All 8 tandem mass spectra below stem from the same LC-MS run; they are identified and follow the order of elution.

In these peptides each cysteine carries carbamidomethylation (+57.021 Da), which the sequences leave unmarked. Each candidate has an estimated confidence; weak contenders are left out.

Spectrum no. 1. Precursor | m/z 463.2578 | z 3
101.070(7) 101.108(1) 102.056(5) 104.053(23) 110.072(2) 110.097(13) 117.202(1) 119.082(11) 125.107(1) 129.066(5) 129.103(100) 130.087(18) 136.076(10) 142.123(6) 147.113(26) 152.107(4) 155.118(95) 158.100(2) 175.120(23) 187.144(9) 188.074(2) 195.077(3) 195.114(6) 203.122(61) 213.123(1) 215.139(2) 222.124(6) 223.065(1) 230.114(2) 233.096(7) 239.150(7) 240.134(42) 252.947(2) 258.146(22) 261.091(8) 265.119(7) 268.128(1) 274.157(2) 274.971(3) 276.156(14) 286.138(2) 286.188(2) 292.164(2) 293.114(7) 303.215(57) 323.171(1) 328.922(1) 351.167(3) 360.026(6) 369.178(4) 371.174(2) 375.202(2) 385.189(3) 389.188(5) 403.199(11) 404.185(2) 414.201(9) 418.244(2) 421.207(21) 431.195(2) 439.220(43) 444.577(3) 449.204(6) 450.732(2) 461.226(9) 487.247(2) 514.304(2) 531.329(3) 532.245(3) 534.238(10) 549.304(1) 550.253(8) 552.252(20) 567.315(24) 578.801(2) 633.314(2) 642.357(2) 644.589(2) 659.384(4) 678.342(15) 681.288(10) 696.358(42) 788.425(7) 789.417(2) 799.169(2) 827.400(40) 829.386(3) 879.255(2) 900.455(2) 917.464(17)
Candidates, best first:
  LTQKEEQLDKR [0.90]
Mods: none | Precursor mass error: +3.5 ppm | Intensity explained: 15% | Measured neutral mass: 1386.752 Da | Order not shown by the fragments: L1-T2, Q3-K4
Peak identities: imm(Q) = 101.07; imm(K) = 101.11; imm(E) = 102.06; y1 = 175.12; a2 = 187.14; b2 = 215.14; y2-17 = 286.19; y2 = 303.22; y3 = 418.24; y7-17^2 = 450.73; y4-17 = 514.30; y4 = 531.33; y9-17^2 = 578.80; y5-17 = 642.36; y5 = 659.38; y6 = 788.43; y7-17 = 900.46; y7 = 917.46

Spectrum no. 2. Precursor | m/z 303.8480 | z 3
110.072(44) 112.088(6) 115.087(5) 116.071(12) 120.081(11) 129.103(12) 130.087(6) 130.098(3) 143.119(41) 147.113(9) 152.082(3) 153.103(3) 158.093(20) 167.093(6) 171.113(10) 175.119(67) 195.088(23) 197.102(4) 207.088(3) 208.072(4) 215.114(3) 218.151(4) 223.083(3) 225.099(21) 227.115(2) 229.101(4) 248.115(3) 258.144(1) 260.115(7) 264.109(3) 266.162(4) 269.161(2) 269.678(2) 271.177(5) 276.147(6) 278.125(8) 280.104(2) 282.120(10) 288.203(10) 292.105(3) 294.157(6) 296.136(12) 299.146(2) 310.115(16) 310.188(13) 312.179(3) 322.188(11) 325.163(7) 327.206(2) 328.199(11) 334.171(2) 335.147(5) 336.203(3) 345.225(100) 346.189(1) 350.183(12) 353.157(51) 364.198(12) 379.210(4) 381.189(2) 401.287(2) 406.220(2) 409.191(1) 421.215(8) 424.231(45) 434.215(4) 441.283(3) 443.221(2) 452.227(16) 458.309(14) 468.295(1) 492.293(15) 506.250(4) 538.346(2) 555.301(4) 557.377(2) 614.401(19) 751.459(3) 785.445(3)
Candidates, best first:
  ASHGVIGIR [0.99]
Mods: none | Precursor mass error: +3.3 ppm | Intensity explained: 71% | Measured neutral mass: 908.522 Da | Order not shown by the fragments: A1-S2
Peak identities: imm(H) = 110.07; imm(R-17) = 112.09; IG-28 internal = 143.12; y1-17 = 158.09; HG-28 internal = 167.09; IG internal = 171.11; y1 = 175.12; HG internal = 195.09; SH-28 internal = 197.10; SH-18 internal = 207.09; SH internal = 225.10; SHG-18 internal = 264.11; y2-17 = 271.18; b3-18 = 278.13; SHG internal = 282.12; y2 = 288.20; HGV internal = 294.16; b3 = 296.14; a4 = 325.16; GVIG internal = 327.21; y3-17 = 328.20; b4-18 = 335.15; y3 = 345.23; b4 = 353.16; SHGV internal = 381.19; a5 = 424.23; b5-18 = 434.22; y4-17 = 441.28; b5 = 452.23; y4 = 458.31; y5 = 557.38; y6 = 614.40; y7 = 751.46

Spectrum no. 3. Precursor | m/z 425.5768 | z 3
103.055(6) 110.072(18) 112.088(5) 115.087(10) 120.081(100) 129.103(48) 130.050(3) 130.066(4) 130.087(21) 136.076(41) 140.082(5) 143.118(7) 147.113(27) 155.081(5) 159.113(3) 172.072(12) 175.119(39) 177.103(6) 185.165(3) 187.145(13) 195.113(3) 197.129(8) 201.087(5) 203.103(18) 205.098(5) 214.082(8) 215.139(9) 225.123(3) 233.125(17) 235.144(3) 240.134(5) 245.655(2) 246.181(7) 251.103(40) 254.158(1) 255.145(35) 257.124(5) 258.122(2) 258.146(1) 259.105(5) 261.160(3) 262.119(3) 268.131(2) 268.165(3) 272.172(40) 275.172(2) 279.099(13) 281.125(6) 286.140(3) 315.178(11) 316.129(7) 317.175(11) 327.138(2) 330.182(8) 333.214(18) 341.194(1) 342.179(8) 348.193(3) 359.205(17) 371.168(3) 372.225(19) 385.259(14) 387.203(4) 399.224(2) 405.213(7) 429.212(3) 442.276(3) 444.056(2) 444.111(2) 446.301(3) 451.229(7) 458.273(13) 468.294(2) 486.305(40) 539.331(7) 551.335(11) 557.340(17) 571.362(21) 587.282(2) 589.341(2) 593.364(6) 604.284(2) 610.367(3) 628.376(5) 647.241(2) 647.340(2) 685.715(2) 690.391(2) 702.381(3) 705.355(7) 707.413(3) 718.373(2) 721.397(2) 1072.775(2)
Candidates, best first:
  FKEIEAATLPR [0.99]
Mods: none | Precursor mass error: +4.3 ppm | Intensity explained: 35% | Measured neutral mass: 1273.709 Da | Order not shown by the fragments: F1-E3, I4-E5
Peak identities: imm(R-17) = 112.09; imm(F) = 120.08; y1 = 175.12; y4-17^2 = 235.14; y2-17 = 255.15; y2 = 272.17; y3 = 385.26; b3-18 = 387.20; b3 = 405.21; y4-18 = 468.29; y4 = 486.31; y5-18 = 539.33; y5 = 557.34; y6-18 = 610.37; y6 = 628.38; b5 = 647.34; b6 = 718.37

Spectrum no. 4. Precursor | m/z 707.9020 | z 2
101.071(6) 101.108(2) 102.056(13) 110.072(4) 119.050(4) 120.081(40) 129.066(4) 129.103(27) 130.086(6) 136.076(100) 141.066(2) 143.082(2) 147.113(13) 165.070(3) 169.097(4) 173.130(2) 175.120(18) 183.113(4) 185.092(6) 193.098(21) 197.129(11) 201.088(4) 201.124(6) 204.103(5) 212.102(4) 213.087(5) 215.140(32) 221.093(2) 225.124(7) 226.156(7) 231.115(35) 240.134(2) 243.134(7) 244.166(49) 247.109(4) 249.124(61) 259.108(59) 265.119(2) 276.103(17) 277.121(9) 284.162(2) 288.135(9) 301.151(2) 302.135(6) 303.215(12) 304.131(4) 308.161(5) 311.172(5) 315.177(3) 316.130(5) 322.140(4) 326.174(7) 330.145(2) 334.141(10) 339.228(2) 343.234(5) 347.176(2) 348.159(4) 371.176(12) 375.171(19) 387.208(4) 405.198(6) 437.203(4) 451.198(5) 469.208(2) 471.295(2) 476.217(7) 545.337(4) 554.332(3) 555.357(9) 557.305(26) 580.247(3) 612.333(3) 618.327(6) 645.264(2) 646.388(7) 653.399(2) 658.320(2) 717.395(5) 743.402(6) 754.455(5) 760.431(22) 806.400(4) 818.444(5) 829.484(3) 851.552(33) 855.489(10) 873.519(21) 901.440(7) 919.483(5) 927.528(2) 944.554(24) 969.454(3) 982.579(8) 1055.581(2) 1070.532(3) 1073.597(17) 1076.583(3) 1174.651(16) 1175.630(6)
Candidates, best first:
  EFGVMPAKPAIVR [0.95]
Mods: none | Precursor mass error: +6.5 ppm | Intensity explained: 26% | Measured neutral mass: 1413.789 Da | Order not shown by the fragments: E1-F2, P6-K8, P9-V12
Peak identities: imm(K) = 101.11; a1 = 102.06; imm(F) = 120.08; y1 = 175.12; a2 = 249.12; b2-18 = 259.11; b2 = 277.12; b3-18 = 316.13; b3 = 334.14; y5 = 555.36; b12-17^2 = 612.33; y8 = 851.55; y9 = 982.58
Probable second peptide in the scan: ELTEALNTLEKR [z=2] - b2 = 243.13; y2 = 303.22; y5 = 646.39; y6 = 760.43; y7 = 873.52; y8 = 944.55; y9 = 1073.60; y10 = 1174.65

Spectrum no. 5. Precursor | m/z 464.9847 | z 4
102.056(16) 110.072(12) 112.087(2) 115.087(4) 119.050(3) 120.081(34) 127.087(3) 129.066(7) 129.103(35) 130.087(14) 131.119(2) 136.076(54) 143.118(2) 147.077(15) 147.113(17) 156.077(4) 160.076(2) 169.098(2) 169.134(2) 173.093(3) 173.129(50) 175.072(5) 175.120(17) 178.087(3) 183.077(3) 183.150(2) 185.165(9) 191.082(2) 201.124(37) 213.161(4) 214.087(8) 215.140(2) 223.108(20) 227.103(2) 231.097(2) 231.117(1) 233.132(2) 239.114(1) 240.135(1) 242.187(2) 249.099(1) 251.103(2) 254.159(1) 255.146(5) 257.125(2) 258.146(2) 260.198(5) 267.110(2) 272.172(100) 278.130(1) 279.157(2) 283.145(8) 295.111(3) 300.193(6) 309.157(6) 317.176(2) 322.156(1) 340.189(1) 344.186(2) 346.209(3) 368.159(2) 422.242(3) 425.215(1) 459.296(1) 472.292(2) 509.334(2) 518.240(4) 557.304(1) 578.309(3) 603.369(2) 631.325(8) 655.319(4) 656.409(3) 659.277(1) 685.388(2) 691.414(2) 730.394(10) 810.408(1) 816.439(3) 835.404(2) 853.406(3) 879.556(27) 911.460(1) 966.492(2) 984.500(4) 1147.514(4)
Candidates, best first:
  SSYFM[+15.9949]LKDEHTELLK [0.90]
Mods: oxidation on M5 | Precursor mass error: +3.8 ppm | Intensity explained: 33% | Measured neutral mass: 1855.910 Da | Order not shown by the fragments: Y3-K7, D8-H10, T11-L13
Peak identities: imm(E) = 102.06; imm(H) = 110.07; imm(F) = 120.08; y1-18 = 129.10; y1-17 = 130.09; imm(Y) = 136.08; a2 = 147.08; y1 = 147.11; b2 = 175.07; y2-18 = 242.19; y2 = 260.20; TEL internal = 344.19; EHT internal = 368.16; y5 = 603.37; y8-18 = 966.49; y8 = 984.50
Probable second peptide in the scan: SLVIMDPR [z=2] - y1 = 175.12; b2 = 201.12; y2 = 272.17; b3 = 300.19; y4 = 518.24; y5 = 631.33; y6 = 730.39

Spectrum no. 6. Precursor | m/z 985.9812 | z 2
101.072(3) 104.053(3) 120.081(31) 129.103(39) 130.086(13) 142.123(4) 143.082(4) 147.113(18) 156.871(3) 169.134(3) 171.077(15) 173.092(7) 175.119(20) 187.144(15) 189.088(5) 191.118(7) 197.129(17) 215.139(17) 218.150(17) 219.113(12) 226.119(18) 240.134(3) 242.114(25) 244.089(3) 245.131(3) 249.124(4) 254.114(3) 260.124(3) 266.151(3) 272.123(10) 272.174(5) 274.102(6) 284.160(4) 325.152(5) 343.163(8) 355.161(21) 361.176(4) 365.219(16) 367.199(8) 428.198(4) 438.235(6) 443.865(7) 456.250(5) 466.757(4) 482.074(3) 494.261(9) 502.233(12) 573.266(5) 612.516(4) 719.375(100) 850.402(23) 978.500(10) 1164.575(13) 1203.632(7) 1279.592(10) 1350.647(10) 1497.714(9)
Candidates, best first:
  LTSTAFADGEKMPQEFAK [0.99]
Mods: none | Precursor mass error: +1.2 ppm | Intensity explained: 79% | Measured neutral mass: 1969.948 Da | Order not shown by the fragments: L1-T2, S3-A5, G9-E10, P13-Q14
Peak identities: imm(Q) = 101.07; imm(M) = 104.05; imm(F) = 120.08; y1-18 = 129.10; y1-17 = 130.09; y1 = 147.11; TS-18 internal = 171.08; TA internal = 173.09; a2 = 187.14; TS internal = 189.09; AF-28 internal = 191.12; b2-18 = 197.13; b2 = 215.14; y2 = 218.15; AF internal = 219.11; PQ internal = 226.12; STA-18 internal = 242.11; STA internal = 260.12; b3-18 = 284.16; PQE internal = 355.16; y3 = 365.22; b5-18 = 456.25; y4 = 494.26; PQEF internal = 502.23; PQEFA internal = 573.27; y6 = 719.38; y7 = 850.40; y8 = 978.50; y10 = 1164.58; y11 = 1279.59; y12 = 1350.65; y13 = 1497.71

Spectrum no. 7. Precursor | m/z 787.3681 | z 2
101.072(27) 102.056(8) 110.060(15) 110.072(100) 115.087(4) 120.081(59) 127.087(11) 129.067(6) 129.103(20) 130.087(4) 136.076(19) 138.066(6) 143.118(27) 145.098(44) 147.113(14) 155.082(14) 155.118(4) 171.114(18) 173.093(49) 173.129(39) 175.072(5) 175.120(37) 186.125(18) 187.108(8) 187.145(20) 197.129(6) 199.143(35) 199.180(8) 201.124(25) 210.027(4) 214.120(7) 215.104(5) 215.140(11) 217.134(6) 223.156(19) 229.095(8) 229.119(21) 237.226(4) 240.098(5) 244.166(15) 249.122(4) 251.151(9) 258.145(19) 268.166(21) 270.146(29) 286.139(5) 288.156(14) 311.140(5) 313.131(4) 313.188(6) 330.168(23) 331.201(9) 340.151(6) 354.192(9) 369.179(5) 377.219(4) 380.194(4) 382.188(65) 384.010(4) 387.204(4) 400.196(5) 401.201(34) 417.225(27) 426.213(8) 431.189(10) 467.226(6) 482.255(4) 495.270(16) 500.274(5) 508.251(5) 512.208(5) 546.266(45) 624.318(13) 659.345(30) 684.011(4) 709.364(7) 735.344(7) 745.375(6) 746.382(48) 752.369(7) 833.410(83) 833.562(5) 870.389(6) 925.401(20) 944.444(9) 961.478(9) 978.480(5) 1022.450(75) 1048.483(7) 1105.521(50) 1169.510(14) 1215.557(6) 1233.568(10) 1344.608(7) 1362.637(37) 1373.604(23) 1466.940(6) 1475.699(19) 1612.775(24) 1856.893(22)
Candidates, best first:
  TVGFFPSQQDYER [0.99]
Mods: none | Precursor mass error: +0.5 ppm | Intensity explained: 22% | Measured neutral mass: 1572.722 Da | Order not shown by the fragments: T1-V2, S7-D10, Y11-E12
Peak identities: imm(Q) = 101.07; imm(E) = 102.06; imm(F) = 120.08; imm(Y) = 136.08; a2 = 173.13; y1 = 175.12; b2 = 201.12; b3 = 258.15; b4-18 = 387.20; y3 = 467.23; y7 = 925.40; y8 = 1022.45; y9 = 1169.51; y11 = 1373.60
Probable second peptide in the scan: ATLDVPFHIEQGSQSSIEQNR [z=3] - b2 = 173.09; b4 = 401.20; b5 = 500.27; y4 = 546.27; y5 = 659.35; y6 = 746.38; y7 = 833.41; y10 = 1105.52; y14 = 1612.78; y16 = 1856.89

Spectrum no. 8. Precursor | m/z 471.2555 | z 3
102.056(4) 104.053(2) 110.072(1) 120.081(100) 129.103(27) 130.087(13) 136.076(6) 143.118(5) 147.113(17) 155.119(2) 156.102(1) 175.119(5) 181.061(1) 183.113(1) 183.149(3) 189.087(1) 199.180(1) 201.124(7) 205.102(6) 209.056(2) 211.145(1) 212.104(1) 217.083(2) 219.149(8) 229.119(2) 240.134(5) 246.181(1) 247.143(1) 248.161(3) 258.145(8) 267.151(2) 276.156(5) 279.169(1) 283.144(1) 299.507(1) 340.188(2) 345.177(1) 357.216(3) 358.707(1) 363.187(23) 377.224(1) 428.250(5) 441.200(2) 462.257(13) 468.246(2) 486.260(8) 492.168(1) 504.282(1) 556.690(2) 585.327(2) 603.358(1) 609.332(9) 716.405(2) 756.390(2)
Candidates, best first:
  DLKEVAFFVSEK [0.99]
Mods: none | Precursor mass error: +3.7 ppm | Intensity explained: 80% | Measured neutral mass: 1410.745 Da | Order not shown by the fragments: D1-L2
Peak identities: imm(E) = 102.06; imm(F) = 120.08; y1-18 = 129.10; y1-17 = 130.09; y1 = 147.11; SE-28 internal = 189.09; a2 = 201.12; SE internal = 217.08; FV-28 internal = 219.15; b2 = 229.12; FV internal = 247.14; y2-18 = 258.15; y2 = 276.16; b3-17 = 340.19; y3-18 = 345.18; b3 = 357.22; y3 = 363.19; KEVA internal = 428.25; y4 = 462.26; b4-18 = 468.25; b4 = 486.26; b5 = 585.33; y5 = 609.33; y6 = 756.39

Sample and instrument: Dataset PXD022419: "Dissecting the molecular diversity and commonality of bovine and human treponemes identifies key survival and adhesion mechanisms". Recorded for this sample: material: cell pellet. Peptides were generated by digestion with trypsin. The instrument in this experiment was Q Exactive.